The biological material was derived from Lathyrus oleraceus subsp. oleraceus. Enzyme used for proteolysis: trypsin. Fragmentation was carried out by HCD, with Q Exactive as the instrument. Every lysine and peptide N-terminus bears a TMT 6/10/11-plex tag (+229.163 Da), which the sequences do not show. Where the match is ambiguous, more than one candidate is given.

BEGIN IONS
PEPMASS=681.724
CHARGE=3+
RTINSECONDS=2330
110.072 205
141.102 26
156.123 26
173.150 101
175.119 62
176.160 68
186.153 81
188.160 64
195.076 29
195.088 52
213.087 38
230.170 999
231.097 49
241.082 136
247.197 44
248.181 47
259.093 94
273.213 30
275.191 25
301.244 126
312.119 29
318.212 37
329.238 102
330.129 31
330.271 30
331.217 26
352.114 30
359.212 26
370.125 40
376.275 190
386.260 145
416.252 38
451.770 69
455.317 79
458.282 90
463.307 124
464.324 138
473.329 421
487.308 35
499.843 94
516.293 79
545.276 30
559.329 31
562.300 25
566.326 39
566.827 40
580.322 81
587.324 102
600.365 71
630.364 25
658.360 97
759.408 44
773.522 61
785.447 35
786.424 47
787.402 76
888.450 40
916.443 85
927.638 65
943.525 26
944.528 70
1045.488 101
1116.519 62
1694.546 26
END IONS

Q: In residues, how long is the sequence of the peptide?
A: It contains 12 residues.

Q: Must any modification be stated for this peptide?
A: No modification to report.

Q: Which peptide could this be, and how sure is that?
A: VEEAEEEAPKPK (firm)

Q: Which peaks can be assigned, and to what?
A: 230.170: intact tag, 301.244: a1, 312.119: int EEA-H2O, 329.238: b1, 330.129: int EEA, 376.275: y1, 455.317: y2-H2O, 458.282: b2, 464.324: y4 2+, 473.329: y2, 499.843: y5 2+, 559.329: a3, 587.324: b3, 630.364: a4, 658.360: b4, 759.408: a5, 787.402: b5, 888.450: a6, 916.443: b6, 927.638: y4, 1045.488: b7, 1116.519: b8

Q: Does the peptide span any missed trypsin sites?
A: None were missed.